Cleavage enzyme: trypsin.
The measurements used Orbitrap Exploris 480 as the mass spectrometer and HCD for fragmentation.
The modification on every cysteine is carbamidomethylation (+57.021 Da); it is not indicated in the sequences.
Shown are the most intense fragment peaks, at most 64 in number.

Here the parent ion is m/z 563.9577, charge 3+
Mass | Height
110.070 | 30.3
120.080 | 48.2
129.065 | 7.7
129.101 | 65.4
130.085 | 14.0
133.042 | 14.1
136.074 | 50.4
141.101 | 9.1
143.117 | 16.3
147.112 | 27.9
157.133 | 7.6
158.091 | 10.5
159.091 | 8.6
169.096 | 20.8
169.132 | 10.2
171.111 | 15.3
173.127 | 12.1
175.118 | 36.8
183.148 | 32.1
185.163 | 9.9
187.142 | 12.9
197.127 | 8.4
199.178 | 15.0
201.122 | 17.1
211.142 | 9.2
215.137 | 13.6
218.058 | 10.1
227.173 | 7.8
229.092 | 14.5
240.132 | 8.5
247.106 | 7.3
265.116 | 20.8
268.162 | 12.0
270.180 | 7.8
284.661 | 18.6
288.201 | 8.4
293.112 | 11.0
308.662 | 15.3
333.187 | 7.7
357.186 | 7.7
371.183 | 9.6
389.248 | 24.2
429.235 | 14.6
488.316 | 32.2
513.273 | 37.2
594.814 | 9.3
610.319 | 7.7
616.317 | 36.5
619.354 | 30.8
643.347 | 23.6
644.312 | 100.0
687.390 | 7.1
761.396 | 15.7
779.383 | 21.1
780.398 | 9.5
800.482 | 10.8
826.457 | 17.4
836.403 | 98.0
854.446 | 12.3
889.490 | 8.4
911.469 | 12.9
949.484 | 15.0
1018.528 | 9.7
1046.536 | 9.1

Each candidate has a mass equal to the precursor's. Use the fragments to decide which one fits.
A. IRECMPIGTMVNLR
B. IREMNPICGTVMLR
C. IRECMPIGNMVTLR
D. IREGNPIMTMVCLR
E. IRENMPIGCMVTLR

E. Matched b and y ion counts: 2 for A, 9 for B, 5 for C, 4 for D and 14 for E.

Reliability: very strong
Peak annotations: 133.042 -> imm. C(cam), 158.091 -> y1-NH3, 175.118 -> y1, 268.162 -> int. PIG, 288.201 -> y2, 371.183 -> b6^2+, 389.248 -> y3, 488.316 -> y4, 513.273 -> b4, 616.317 -> a5, 619.354 -> y5, 644.312 -> b5, 779.383 -> y6, 826.457 -> a7, 836.403 -> y7, 854.446 -> b7, 911.469 -> b8, 949.484 -> y8, 1046.536 -> y9